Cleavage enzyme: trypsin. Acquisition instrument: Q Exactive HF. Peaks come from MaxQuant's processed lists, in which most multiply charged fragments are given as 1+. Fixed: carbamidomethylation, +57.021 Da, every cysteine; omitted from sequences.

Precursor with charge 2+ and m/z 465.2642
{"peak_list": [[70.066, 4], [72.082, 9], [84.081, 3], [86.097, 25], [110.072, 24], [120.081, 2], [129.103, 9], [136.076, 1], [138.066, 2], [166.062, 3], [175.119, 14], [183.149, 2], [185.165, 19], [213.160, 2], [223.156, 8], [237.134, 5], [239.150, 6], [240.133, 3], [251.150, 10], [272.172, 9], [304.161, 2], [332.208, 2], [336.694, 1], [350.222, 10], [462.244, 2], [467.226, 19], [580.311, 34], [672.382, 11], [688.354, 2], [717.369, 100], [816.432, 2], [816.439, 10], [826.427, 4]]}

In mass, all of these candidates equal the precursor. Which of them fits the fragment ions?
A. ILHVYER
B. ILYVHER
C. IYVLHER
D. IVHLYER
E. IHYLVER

Candidate D: IVHLYER.

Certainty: 99%
Assigned peaks:
m/z 72.082: imm. V
m/z 86.097: imm. L/I
m/z 110.072: imm. H
m/z 136.076: imm. Y
m/z 175.119: y1
m/z 185.165: a2
m/z 213.160: b2
m/z 223.156: internal HL-CO
m/z 237.134: internal VH
m/z 251.150: internal HL
m/z 304.161: y2
m/z 332.208: b3-H2O
m/z 350.222: b3
m/z 467.226: y3
m/z 580.311: y4
m/z 717.369: y5
m/z 816.439: y6